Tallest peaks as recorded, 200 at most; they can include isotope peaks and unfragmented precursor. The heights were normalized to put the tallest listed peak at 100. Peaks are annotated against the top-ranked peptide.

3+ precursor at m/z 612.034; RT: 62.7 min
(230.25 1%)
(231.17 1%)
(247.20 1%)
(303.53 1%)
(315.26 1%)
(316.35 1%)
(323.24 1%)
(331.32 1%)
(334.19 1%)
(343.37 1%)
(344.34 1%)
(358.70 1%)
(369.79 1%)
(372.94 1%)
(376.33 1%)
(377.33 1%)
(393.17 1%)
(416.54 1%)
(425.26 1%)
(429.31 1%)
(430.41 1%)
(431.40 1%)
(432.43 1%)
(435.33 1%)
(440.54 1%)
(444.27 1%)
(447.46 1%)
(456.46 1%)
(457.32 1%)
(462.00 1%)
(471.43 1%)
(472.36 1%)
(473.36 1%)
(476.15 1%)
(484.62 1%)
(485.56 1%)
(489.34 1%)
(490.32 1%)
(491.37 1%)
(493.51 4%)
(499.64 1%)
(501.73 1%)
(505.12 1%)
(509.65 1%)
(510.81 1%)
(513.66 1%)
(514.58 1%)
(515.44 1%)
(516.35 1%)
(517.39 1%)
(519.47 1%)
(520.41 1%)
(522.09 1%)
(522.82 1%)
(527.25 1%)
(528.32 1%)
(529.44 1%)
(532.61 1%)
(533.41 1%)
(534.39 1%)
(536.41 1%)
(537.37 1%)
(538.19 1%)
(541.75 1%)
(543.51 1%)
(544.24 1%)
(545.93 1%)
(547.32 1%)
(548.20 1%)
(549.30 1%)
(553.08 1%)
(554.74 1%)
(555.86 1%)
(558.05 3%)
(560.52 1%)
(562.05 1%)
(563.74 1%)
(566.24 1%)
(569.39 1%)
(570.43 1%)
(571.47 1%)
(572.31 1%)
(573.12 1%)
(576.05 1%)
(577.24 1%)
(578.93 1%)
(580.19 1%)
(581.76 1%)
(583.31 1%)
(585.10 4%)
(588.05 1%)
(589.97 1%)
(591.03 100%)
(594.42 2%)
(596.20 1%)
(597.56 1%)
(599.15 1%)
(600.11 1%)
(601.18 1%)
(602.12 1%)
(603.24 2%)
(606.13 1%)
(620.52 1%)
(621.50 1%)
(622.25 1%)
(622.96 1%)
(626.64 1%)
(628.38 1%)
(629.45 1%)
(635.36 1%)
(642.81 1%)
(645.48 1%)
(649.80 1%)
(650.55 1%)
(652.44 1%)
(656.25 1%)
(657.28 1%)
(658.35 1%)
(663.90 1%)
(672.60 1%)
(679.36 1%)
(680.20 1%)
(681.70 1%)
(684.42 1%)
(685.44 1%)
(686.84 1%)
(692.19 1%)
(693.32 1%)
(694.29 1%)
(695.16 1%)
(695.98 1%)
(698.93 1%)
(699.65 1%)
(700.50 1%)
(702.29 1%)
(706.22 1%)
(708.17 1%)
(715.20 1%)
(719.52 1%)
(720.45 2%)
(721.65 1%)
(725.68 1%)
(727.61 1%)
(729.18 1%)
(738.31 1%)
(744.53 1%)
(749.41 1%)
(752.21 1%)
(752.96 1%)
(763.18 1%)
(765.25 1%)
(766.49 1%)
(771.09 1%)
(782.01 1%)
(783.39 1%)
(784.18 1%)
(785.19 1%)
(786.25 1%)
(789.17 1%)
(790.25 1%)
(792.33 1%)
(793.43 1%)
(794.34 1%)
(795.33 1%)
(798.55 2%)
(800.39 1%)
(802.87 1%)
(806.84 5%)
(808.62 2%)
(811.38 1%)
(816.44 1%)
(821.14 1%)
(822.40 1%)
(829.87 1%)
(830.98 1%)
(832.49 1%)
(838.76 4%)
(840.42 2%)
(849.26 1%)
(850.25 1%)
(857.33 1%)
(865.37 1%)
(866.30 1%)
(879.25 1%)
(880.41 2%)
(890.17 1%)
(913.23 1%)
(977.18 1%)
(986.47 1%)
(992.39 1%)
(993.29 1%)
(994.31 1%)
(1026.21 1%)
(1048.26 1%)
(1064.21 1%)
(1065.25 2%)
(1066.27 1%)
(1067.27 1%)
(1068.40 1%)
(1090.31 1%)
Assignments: 493.51 (y6^2), 558.05 (y7^2), 591.03 (b3)
Candidates:
  (+229.16)-TIM(+15.99)EEQLVLK(+229.16)R, 90%
Modifications: a TMT 6/10/11-plex tag on the N-terminus, oxidation on M3 and a TMT 6/10/11-plex tag on K10; Elemental formula: C75[13C]8H146N18[15N]2O23S; Calculated mass: 1833.0800 Da; Share of listed intensity explained: 55%; Bond coverage: 3 of 10; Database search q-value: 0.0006; Protein's organism: Homo sapiens; Neutral mass: 1833.080 Da

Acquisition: Species: Homo sapiens. Digested with trypsin. MS2 spectra: CID, acquired on Orbitrap Fusion. Fragment m/z values are accurate only to about 0.5.